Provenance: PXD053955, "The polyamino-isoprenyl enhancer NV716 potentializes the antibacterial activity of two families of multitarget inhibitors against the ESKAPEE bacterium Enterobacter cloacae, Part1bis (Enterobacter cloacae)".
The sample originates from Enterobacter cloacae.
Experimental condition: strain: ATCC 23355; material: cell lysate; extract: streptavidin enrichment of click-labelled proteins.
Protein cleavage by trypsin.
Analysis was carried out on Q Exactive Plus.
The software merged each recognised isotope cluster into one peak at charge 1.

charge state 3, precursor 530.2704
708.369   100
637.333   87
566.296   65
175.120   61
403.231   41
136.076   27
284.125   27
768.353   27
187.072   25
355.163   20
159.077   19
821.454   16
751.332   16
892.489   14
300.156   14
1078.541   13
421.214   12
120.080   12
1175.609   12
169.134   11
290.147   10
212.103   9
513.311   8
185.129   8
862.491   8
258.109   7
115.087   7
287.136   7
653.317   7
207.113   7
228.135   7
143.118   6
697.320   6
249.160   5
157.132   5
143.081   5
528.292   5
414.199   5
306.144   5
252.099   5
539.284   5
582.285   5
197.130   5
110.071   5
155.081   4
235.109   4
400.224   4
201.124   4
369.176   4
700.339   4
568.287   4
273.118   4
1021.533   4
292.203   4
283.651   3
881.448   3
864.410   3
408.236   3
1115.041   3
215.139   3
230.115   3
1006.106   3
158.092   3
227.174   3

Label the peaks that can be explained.
175.120: y1 +R
290.147: y2 +D
403.231: y3 +I
566.296: y4 +Y
283.651: y4(2+)
637.333: y5 +A
708.369: y6 +A
821.454: y7 +L
892.489: y8 +A
1021.533: y9 +E
1175.609: y11 +PG
187.072: b2 +DA
300.156: b3 +L
414.199: b4 +N
697.320: b7 +PGE
768.353: b8 +A
158.092: y1-17
273.118: y2-17
751.332: b8-17
864.410: b9-17
159.077: a2
115.087: internal-AA-28
143.081: internal-AA
155.081: internal-PG
157.132: internal-AL-28
185.129: internal-AL
207.113: internal-AY-28
212.103: internal-NP
228.135: internal-LN
235.109: internal-AY
258.109: internal-GEA
284.125: internal-PGE
306.144: internal-AAY
355.163: internal-PGEA
539.284: internal-PGEALA
136.076: Y immonium

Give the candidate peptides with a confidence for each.
DALNPGEALAAYIDR
Estimated confidence: 0.99

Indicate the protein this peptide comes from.
DUF1795 domain-containing protein (DN595_20355, A0AB37VD49), residues 44 to 58 (other genes whose proteins hold it: 1).

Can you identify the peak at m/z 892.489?
The peak at m/z 892.489 is the ion y8, which here means the last 8 residues (ALAAYIDR), charge 1+.

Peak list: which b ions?
b2, b3, b4, b7 and b8.

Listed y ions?
y1, y2, y3, y4, y5, y6, y7, y8, y9 and y11.